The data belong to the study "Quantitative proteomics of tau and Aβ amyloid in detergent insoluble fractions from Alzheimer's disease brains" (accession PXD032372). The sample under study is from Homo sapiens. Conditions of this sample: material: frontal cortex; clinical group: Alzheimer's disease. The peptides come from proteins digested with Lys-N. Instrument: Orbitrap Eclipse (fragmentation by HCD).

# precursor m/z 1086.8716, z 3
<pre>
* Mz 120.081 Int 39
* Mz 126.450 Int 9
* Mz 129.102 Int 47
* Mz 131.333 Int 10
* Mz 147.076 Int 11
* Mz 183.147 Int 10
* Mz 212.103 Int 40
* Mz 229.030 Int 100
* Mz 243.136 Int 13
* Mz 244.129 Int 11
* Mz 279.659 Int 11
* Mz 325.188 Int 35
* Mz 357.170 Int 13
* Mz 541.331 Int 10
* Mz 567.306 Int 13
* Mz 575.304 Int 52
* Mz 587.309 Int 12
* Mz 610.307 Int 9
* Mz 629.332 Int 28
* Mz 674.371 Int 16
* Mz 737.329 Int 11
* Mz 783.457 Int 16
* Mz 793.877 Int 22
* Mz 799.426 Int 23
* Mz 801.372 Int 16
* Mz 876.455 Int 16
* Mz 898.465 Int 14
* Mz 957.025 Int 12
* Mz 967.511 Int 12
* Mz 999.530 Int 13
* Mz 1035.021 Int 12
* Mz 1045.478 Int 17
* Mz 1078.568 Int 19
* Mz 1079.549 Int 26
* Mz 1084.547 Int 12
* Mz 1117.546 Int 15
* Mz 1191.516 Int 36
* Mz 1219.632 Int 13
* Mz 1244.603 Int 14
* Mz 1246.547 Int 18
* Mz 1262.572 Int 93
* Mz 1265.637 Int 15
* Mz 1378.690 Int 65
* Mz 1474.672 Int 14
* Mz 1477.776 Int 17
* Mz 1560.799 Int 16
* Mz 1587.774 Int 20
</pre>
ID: KDATNVGDEGGFAPNILENSEALELVKEAID
Est. probability: 0.90
PTMs: none; Calculated monoisotopic mass: 3257.5939 Da; Bond coverage: 9 of 30; Protein match: Gamma-enolase (ENO2, P09104); Position in protein: 202-232; Neutral mass: 3257.593 Da
Annotation: immonium F at 120.081, b2 at 244.129, internal-PNI at 325.188, y5 at 575.304, b6 at 629.332, y6 at 674.371, b15++ at 737.329, b16++ at 793.877, b8 at 801.372, b12 at 1191.516, b13 at 1262.572